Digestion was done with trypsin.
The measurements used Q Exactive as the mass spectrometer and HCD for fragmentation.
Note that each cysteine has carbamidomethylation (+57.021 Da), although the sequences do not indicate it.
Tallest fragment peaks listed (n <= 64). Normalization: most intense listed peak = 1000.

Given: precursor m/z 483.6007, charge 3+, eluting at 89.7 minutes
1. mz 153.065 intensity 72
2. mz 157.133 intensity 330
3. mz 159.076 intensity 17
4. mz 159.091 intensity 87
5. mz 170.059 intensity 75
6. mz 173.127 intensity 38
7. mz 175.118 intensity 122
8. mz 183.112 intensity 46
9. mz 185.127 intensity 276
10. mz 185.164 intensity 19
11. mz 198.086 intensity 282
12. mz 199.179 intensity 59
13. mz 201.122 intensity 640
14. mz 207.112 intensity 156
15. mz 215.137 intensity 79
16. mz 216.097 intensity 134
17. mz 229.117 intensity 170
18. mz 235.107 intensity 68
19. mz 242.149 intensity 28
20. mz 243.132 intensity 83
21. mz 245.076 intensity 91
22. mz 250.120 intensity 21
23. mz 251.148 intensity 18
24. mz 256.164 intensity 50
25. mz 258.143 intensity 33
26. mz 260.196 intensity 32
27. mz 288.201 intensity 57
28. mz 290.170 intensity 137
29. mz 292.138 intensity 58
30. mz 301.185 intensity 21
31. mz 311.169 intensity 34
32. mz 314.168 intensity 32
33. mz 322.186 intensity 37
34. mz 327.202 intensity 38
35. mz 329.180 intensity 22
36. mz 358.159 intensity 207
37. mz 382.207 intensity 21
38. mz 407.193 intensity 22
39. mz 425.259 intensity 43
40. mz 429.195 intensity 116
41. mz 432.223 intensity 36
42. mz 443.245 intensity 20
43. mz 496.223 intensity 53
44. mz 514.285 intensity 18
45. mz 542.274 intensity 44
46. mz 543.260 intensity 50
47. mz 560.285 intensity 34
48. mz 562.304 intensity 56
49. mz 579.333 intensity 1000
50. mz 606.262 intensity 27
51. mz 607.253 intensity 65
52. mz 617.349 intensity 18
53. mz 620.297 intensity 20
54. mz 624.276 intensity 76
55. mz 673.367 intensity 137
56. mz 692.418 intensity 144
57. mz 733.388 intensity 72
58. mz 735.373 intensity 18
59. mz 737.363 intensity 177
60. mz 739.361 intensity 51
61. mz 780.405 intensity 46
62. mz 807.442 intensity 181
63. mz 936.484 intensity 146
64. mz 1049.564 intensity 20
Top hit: GSALALEDIPGHIR (prob. 99%)
PTMs: none
Elemental formula: C63H105N19O20
Matched intensity: 46%
Bonds covered: 10 of 13
Fragment annotation:
y1 175.12
b3-H2O 198.09
b3 216.10
ALA internal 256.16
y2 288.20
y5++ 290.17
PGH internal 292.14
a4 301.19
b4-H2O 311.17
ALE internal 314.17
b4 329.18
LED internal 358.16
b5-H2O 382.21
y3 425.26
ALED internal 429.20
y5-NH3 562.30
y5 579.33
y11++ 617.35
y6 692.42
b8-H2O 739.36
y7 807.44
y8 936.48
y9 1049.56